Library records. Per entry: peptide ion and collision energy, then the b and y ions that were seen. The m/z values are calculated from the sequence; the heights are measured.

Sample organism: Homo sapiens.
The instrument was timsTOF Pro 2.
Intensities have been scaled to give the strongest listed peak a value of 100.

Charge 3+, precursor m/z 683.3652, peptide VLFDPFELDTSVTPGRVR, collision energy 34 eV
213.1598	52.05 b2
292.6850	91.80 y5(2+)
475.2551	30.13 b4
486.7829	100.00 y9(2+)
487.3099	78.08 y4
544.2964	90.43 y10(2+)
584.3627	13.70 y5
600.8384	73.97 y11(2+)
665.3597	43.85 y12(2+)
685.4104	78.08 y6
787.4203	50.68 y14(2+)
844.9338	34.25 y15(2+)
918.4680	84.91 y16(2+)
972.5585	15.06 y9
975.0100	82.18 y17(2+)

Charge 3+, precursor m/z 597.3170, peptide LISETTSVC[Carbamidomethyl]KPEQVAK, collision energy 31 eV
227.1754	47.36 b2
336.1898	19.54 y6(2+)
480.2526	7.52 y8(2+)
573.3028	36.08 y10(2+)
574.3195	38.35 y5
623.8267	16.54 y11(2+)
671.3723	23.30 y6
674.3505	100.00 y12(2+)
738.8718	19.54 y13(2+)
782.3878	48.88 y14(2+)
799.4672	27.81 y7
959.4979	17.30 y8
1058.5663	7.52 y9
1145.5983	18.80 y10

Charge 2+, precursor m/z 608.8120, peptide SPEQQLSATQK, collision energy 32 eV
314.1347	23.40 b3
376.2191	21.28 y3
442.1932	65.97 b4
447.2562	93.60 y4
534.2882	42.55 y5
647.3723	55.32 y6
683.3359	42.55 b6
775.4308	42.55 y7
903.4894	68.07 y8
1129.5848	100.00 y10

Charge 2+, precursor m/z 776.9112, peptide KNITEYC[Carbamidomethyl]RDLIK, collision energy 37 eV
243.1452	76.07 b2
373.2809	26.10 y3
457.2769	56.54 b4
586.3195	26.10 b5
644.4090	80.42 y5
749.3828	21.74 b6
804.4396	56.54 y6
1065.5146	47.83 b8
1096.5455	93.46 y8
1180.5415	60.89 b9
1197.5933	28.27 y9
1293.6256	47.83 b10
1310.6772	100.00 y10
1424.7202	28.27 y11

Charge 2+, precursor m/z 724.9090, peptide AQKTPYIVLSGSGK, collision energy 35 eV
328.1979	12.99 b3
348.1878	33.76 y4
429.2456	37.67 b4
435.2198	64.94 y5
526.2984	55.86 b5
548.3038	16.88 y6
647.3723	28.56 y7
760.4564	37.67 y8
901.5142	32.47 b8
923.5197	14.28 y9
1020.5724	100.00 y10
1121.6201	40.26 y11
1249.7151	27.27 y12

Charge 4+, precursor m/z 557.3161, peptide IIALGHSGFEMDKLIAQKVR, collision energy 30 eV
414.2767	34.84 y7(2+)
530.3409	8.33 y4
601.3579	26.51 y10(2+)
601.3780	42.43 y5
665.8792	15.15 y11(2+)
692.4090	18.18 b7
700.3556	53.81 b13(2+)
714.4621	100.00 y6
767.9241	40.92 y13(2+)
811.4402	33.33 y14(2+)
827.5461	15.91 y7
896.4988	34.84 b9
908.4803	33.33 y16(2+)
1000.5410	8.33 y18(2+)
1621.8730	9.85 y14

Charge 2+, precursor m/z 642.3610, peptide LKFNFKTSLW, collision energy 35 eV
242.1863	50.00 b2
389.2547	20.84 b3
503.2976	52.10 b4
634.3559	43.75 y5
650.3661	20.84 b5
778.4610	89.60 b6
781.4243	100.00 y6
895.4672	79.15 y7
1042.5356	77.10 y8
1079.6248	20.84 b9

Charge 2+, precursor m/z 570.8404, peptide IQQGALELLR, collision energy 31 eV
242.1499	11.63 b2
370.2085	11.63 b3
401.2871	31.40 y3
530.3297	100.00 y4
643.4138	65.14 y5
714.4509	26.73 y6
771.4723	56.98 y7
899.5309	38.38 y8
1027.5895	12.79 y9

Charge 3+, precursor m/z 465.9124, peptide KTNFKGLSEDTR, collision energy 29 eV
230.1499	36.60 b2
276.1666	100.00 y2
391.1936	21.42 y3
453.2380	56.25 y8(2+)
491.2613	19.64 b4
520.2361	43.75 y4
526.7722	57.13 y9(2+)
583.7936	9.82 y10(2+)
607.2682	75.88 y5
619.3562	11.61 b5
634.3175	34.81 y11(2+)
676.3777	9.82 b6
720.3522	35.72 y6
777.3737	51.81 y7
905.4687	41.97 y8
1052.5371	8.93 y9
1120.5634	41.06 b10

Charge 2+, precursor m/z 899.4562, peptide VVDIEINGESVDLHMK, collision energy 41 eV
278.1533	57.76 y2
314.1711	28.17 b3
415.2122	100.00 y3
528.2963	85.94 y4
556.2977	32.40 b5
643.3232	33.81 y5
1155.5892	16.91 b11
1270.6161	30.98 b12
1383.7002	39.43 b13
1484.7413	50.68 y13
1651.7996	14.09 b15

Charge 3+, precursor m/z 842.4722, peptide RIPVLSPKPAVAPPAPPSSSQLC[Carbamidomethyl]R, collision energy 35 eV
516.2505	77.93 y9(2+)
579.3977	71.44 b5
579.8715	14.28 b11(2+)
615.3901	66.21 b12(2+)
648.8219	100.00 y12(2+)
663.9164	54.54 b13(2+)
666.4297	68.85 b6
712.4428	19.48 b14(2+)
747.9614	35.06 b15(2+)
750.3563	68.85 y6
1031.4939	62.35 y9
1199.5837	40.26 y11
1229.7728	66.21 b12
1296.6365	59.72 y12

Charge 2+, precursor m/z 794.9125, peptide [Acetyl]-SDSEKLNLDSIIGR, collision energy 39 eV
232.1404	37.33 y2
245.0768	60.01 b2
332.1088	100.00 b3
345.2245	33.33 y3
458.3085	52.00 y4
461.1514	39.99 b4
545.3406	57.32 y5
589.2464	28.00 b5
660.3675	83.98 y6
702.3304	16.00 b6
773.4516	26.66 y7
816.3734	61.33 b7
887.4945	78.66 y8
929.4575	33.33 b8
1000.5786	85.35 y9
1128.6736	29.32 y10
1244.6005	29.32 b11
1257.7162	34.67 y11

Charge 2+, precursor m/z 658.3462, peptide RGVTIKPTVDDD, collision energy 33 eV
313.1983	100.00 b3
463.1671	42.38 y4
527.3300	98.29 b5
655.4250	89.84 b6
661.2675	20.34 y6
952.5938	67.77 b9
1003.4943	57.62 y9